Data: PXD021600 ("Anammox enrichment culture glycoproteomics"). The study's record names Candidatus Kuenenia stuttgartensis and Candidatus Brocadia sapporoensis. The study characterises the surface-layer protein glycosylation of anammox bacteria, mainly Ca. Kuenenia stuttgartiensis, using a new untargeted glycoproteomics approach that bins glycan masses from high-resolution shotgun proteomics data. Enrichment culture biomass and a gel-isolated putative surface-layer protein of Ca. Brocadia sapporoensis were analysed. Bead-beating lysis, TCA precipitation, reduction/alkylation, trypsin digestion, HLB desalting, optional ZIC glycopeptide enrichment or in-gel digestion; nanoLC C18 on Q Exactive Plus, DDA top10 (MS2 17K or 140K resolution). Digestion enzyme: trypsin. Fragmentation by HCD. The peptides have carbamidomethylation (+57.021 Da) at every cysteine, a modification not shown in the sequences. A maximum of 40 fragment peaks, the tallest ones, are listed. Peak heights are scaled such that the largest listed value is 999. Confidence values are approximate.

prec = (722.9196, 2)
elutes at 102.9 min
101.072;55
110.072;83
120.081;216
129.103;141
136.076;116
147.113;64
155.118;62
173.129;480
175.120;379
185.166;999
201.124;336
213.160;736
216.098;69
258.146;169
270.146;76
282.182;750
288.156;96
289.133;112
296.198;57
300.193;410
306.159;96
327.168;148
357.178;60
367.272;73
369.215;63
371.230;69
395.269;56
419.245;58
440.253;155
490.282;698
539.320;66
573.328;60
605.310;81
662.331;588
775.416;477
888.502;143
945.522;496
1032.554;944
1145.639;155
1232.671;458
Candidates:
1. VLSISGLLGDAIMR	0.99
Chemical formula: C63H113N17O19S; Theoretical neutral mass: 1443.8119 Da; Mass error: +8.8 ppm; Matched intensity: 87%; Bonds covered: 12 of 13; Taxon: Kuenenia stuttgartiensis; Measured neutral mass: 1443.825 Da; Order not shown by the fragments: V1-L2
Peaks accounted for:
101.072;55 <unknown>
110.072;83 <unknown>
120.081;216 <unknown>
129.103;141 <unknown>
136.076;116 <unknown>
147.113;64 <unknown>
155.118;62 <unknown>
173.129;480 <int(LS-CO)>
175.120;379 <y1+>
185.166;999 <a2+>
201.124;336 <int(LS)>
213.160;736 <b2+>
216.098;69 <unknown>
258.146;169 <int(ISG)>
270.146;76 <int(SIS-H2O)>
282.182;750 <b3-H2O+>
288.156;96 <int(SIS)>
289.133;112 <y2-NH3+>
296.198;57 <unknown>
300.193;410 <b3+>
306.159;96 <y2+>
327.168;148 <unknown>
357.178;60 <int(LGDA)>
367.272;73 <unknown>
369.215;63 <unknown>
371.230;69 <int(ISGL)>
395.269;56 <b4-H2O+>
419.245;58 <y3+>
440.253;155 <unknown>
490.282;698 <y4+>
539.320;66 <b6-H2O+>
573.328;60 <y11++>
605.310;81 <y5+>
662.331;588 <y6+>
775.416;477 <y7+>
888.502;143 <y8+>
945.522;496 <y9+>
1032.554;944 <y10+>
1145.639;155 <y11+>
1232.671;458 <y12+>